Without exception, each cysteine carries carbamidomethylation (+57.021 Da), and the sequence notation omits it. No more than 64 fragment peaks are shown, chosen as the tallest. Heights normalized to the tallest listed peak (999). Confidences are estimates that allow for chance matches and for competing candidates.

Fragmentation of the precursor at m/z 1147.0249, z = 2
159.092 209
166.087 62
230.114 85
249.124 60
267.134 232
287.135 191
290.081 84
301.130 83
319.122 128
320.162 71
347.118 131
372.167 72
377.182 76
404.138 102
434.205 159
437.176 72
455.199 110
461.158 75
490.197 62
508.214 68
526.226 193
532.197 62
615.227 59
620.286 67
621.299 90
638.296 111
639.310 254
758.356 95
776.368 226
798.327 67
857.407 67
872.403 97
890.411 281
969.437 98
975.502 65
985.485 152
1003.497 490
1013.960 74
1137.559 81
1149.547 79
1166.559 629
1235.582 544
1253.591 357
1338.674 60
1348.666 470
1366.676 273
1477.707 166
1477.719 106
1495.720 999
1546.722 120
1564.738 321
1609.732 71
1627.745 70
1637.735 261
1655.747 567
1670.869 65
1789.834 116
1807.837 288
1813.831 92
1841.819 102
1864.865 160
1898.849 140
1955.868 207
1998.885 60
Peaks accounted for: 159.092 = imm(W); 166.087 = y1+; 230.114 = int GAT; 249.124 = y2-H2O+; 267.134 = y2+; 287.135 = int GGAT; 290.081 = int EC; 301.130 = int WGG; 319.122 = int CW-CO; 320.162 = y3-H2O+; 347.118 = int CW; 372.167 = int WGGA; 377.182 = y4-H2O+; 404.138 = int CWG; 434.205 = y5-H2O+; 437.176 = b4-H2O+; 461.158 = int CWGG; 490.197 = int SLEC; 508.214 = b5-H2O+; 526.226 = b5+; 620.286 = y6-H2O+; 621.299 = b6-H2O+; 638.296 = y6+; 639.310 = b6+; 758.356 = b7-H2O+; 776.368 = b7+; 798.327 = y7+; 872.403 = b8-H2O+; 890.411 = b8+; 969.437 = b17-H2O++; 975.502 = a9+; 985.485 = b9-H2O+; 1003.497 = b9+; 1013.960 = b18++; 1166.559 = b10+; 1235.582 = b11-H2O+; 1253.591 = b11+; 1338.674 = a12+; 1348.666 = b12-H2O+; 1366.676 = b12+; 1477.707 = b13-H2O+; 1495.720 = b13+; 1627.745 = a14+; 1637.735 = b14-H2O+; 1655.747 = b14+; 1813.831 = a15+; 1841.819 = b15+; 1898.849 = b16+; 1955.868 = b17+
Candidates, best first:
#1 ETSHALHNLYSLECWGGATF	0.99
Modified residues: only the fixed ones; Elemental formula: C102H145N27O32S; Bonds covered: 15 of 19; From protein: Pyruvate carboxylase (SMACR_05967, A0A8S8ZUM7); Residues: 566-585; Observed mass: 2292.035 Da; Peptide ends: one end was not made by the enzyme

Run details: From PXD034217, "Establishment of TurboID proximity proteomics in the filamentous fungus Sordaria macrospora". The sample analysed here came from Sordaria macrospora. Sample details: material: mycelium; medium: Sordaria Westergaard's medium with 50 nM biotin and 40 mg/L arginine; time: 4 days growth; treatment: biotin boost 10 µM, 30 min; extract: biotin affinity purification (Strep-Tactin). Enzymatic digestion was performed using trypsin. The measurements were made on Q Exactive HF. Peaks come from MaxQuant's processed lists, in which most multiply charged fragments are given as 1+.